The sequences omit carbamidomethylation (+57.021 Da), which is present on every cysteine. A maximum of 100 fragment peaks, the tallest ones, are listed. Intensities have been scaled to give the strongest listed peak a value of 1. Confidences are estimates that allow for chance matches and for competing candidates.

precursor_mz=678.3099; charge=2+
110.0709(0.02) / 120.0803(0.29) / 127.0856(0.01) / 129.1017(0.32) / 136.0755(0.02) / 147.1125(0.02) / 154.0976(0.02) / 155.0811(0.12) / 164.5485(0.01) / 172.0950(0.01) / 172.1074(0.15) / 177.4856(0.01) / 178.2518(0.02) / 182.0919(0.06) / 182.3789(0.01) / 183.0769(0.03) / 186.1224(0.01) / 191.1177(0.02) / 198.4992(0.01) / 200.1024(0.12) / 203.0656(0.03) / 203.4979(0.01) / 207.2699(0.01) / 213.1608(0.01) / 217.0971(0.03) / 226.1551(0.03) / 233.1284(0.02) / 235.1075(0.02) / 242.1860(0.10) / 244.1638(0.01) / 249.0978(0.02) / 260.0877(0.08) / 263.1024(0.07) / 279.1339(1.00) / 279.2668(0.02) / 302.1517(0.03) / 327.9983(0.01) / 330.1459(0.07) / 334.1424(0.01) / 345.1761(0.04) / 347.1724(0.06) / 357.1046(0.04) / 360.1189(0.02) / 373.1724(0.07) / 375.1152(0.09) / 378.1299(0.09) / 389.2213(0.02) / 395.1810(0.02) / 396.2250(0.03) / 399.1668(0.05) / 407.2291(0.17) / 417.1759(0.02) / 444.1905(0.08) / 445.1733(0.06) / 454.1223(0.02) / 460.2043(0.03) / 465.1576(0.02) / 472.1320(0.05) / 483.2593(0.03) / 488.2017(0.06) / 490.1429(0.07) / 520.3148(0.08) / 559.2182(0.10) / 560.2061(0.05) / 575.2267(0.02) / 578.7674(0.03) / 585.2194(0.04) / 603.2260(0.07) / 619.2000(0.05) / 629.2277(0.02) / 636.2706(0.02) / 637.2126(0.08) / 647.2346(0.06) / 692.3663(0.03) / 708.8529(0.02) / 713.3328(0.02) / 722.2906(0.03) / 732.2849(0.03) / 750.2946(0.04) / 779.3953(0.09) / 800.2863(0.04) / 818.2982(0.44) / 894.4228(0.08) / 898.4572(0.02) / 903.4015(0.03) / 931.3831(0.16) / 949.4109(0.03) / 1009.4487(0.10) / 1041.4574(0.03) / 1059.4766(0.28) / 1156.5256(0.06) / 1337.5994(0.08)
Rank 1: QAFDDSGDLKPY, 99%
Chemical formula: C60H86N14O22
Theoretical neutral mass: 1354.6041 Da
Mass error: +0.8 ppm
Intensity explained: 69%
Cleavages seen: 8 of 11
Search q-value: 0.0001
Measured neutral mass: 1354.605 Da
Ions assigned:
mz,ion
120.0803,imm(F)
136.0755,imm(Y)
172.1074,a2
182.0919,b2-H2O
183.0769,b2-NH3
200.1024,b2
203.0656,internal DS
226.1551,internal KP
235.1075,internal FD-CO
242.1860,internal LK
260.0877,internal DSG
263.1024,internal FD
279.1339,y2
330.1459,b3-NH3
334.1424,internal AFD
347.1724,b3
373.1724,internal SGDL
375.1152,internal DDSG
378.1299,internal FDD
389.2213,y3-H2O
407.2291,y3
444.1905,b4-H2O
445.1733,b4-NH3
520.3148,y4
559.2182,b5-H2O
560.2061,b5-NH3
578.7674,y10^2
647.2346,b6-NH3
692.3663,y6
779.3953,y7
818.2982,b8-H2O
894.4228,y8
931.3831,b9-H2O
1009.4487,y9
1059.4766,b10-H2O
1156.5256,y10

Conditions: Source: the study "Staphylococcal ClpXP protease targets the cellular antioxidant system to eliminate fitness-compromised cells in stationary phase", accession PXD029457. The specimen is from Staphylococcus aureus. The digestion used trypsin. Run on Orbitrap Fusion Lumos.